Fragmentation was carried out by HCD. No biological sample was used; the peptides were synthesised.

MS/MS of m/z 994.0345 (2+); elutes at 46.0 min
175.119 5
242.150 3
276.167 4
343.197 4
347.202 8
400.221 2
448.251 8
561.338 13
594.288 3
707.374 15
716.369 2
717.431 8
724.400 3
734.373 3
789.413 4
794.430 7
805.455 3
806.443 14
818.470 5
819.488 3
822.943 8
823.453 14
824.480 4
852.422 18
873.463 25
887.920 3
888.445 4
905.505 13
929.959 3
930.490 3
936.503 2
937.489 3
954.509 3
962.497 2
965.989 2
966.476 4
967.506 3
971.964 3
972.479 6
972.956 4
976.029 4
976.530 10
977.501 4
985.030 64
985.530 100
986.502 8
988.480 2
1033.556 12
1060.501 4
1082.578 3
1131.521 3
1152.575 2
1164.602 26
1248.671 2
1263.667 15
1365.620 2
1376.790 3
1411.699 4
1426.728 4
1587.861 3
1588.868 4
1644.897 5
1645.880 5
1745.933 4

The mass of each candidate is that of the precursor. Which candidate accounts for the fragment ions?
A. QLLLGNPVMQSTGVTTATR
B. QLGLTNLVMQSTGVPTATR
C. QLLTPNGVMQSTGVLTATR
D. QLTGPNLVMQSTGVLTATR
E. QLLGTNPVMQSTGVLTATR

It's D: QLTGPNLVMQSTGVLTATR.

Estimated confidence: 99%
Identified fragments: 175.119 [y1], 276.167 [y2], 347.202 [y3], 448.251 [y4], 561.338 [y5], 717.431 [y7], 818.470 [y8], 905.505 [y9], 1033.556 [y10], 1164.602 [y11], 1263.667 [y12], 1587.861 [y15], 794.430 [y15++], 1644.897 [y16], 822.943 [y16++], 1745.933 [y17], 873.463 [y17++], 242.150 [b2], 343.197 [b3], 400.221 [b4], 724.400 [b7], 823.453 [b8], 954.509 [b9], 1082.578 [b10], 1426.728 [b14], 594.288 [b6-NH3], 707.374 [b7-NH3], 805.455 [b8-H2O], 806.443 [b8-NH3], 936.503 [b9-H2O], 937.489 [b9-NH3], 1152.575 [b11-NH3], 985.030 [parent-H2O++], 985.530 [parent-NH3++], 1588.868 [y15 isotope]